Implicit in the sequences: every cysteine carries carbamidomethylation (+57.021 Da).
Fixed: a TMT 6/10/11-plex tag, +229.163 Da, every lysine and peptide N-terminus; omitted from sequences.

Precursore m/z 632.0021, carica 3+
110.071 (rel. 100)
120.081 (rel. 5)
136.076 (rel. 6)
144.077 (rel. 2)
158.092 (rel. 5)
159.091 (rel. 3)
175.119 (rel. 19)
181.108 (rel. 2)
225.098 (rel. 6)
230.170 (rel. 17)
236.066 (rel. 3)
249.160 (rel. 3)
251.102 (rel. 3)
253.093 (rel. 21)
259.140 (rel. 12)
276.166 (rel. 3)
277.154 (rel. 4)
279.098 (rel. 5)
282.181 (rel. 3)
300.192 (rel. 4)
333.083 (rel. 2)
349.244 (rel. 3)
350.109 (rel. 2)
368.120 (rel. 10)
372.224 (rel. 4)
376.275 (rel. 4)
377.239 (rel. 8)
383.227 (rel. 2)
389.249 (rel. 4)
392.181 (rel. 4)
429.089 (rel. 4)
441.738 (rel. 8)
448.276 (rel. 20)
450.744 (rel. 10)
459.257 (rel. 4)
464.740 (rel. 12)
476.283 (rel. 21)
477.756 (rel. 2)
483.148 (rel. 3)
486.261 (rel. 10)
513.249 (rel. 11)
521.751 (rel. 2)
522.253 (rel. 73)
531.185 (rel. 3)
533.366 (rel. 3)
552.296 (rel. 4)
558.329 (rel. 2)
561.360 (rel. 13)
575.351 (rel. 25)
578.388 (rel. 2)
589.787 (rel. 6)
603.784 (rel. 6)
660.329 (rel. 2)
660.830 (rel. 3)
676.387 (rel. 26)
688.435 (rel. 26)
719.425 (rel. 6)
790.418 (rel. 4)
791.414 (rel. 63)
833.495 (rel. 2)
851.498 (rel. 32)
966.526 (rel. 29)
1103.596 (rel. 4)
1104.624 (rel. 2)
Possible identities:
- FAIDDHDYLVSLTR, 0.99
PTMs: only the fixed ones
Molecular formula: C83[13C]4H133N20[15N]O26
Calculated monoisotopic mass: 1892.9835 Da
Error: +0.5 ppm
Share of listed intensity explained: 89%
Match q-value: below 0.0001
Source protein: Phosphatidylinositol 5-phosphate 4-kinase type-2 gamma (Pip4k2c, O88370)
Taxon: Rattus norvegicus
Order not fixed by the main ion series: none
Fragment ions:
110.071  imm. H
120.081  imm. F
136.076  imm. Y
158.092  y1-NH3
175.119  y1
225.098  internal DH-CO
230.170  whole tag
249.160  internal YL-CO
251.102  internal DY-CO
253.093  internal DH
259.140  y2-NH3
276.166  y2
277.154  internal YL
279.098  internal DY
282.181  internal LVS-H2O
300.192  internal LVS
349.244  a1
368.120  internal DDH
372.224  y3-NH3
377.239  b1
389.249  y3
392.181  internal DYL
448.276  b2
459.257  y4-NH3
464.740  b6++
476.283  y4
483.148  internal DDHD
513.249  b7-H2O++
522.253  b7++
531.185  internal DHDY
533.366  a3
552.296  y9++
558.329  y5-NH3
561.360  b3
575.351  y5
603.784  b8++
660.329  b9++
660.830  b9++ isotope
676.387  b4
688.435  y6
791.414  b5
833.495  y7-H2O
851.498  y7
966.526  y8

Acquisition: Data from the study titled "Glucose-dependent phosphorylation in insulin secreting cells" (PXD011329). Origin (species): Rattus norvegicus. The sample: strain: INS-1E; material: cell lysate; medium: Krebs-Ringer bicarbonate HEPES buffer; multiplexed conditions: high glucose 16.7 mM and low glucose 2.5 mM at 5, 30 and 60 min. enzyme=trypsin. Note that the instrument was LTQ Orbitrap Elite.